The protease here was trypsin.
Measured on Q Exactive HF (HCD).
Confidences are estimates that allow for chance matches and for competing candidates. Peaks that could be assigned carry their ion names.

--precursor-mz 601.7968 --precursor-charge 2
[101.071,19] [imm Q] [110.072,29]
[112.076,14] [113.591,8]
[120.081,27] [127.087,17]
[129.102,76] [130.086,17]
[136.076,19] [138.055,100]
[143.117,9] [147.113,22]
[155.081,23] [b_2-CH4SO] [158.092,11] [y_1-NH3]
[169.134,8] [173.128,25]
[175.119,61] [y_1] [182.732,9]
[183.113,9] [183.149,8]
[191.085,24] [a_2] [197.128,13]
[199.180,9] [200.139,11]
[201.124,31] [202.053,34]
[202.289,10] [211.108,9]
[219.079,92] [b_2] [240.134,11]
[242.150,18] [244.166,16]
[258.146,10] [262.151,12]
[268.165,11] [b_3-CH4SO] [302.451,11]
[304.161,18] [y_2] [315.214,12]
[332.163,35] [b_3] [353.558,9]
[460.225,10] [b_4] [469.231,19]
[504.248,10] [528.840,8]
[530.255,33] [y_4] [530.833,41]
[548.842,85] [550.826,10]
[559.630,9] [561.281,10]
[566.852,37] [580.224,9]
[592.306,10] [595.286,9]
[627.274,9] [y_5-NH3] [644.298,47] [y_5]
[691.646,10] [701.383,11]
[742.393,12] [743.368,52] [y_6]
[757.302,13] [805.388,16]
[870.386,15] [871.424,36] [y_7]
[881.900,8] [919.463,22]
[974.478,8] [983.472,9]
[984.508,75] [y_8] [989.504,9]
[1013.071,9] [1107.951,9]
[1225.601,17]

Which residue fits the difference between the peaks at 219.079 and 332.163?
The gap amounts to 113.084; the matching residue is leucine or isoleucine (L/I) at residue mass 113.084.

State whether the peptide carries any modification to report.
Yes. Modification(s): oxidation on M2.

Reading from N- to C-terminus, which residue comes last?
That is arginine (R).

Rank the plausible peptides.
AM(+15.99)LQVNPEER
Est. probability: 99%
Next best: n/a

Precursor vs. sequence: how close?
That is an error of +2.4 ppm, since the calculated m/z is 601.7953.

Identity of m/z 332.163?
That peak, m/z 332.163, is b_3: the first 3 residues (AML), charge 1+.

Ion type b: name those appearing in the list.
b2, b3 and b4.

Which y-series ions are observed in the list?
y1, y2, y4, y5, y6, y7 and y8.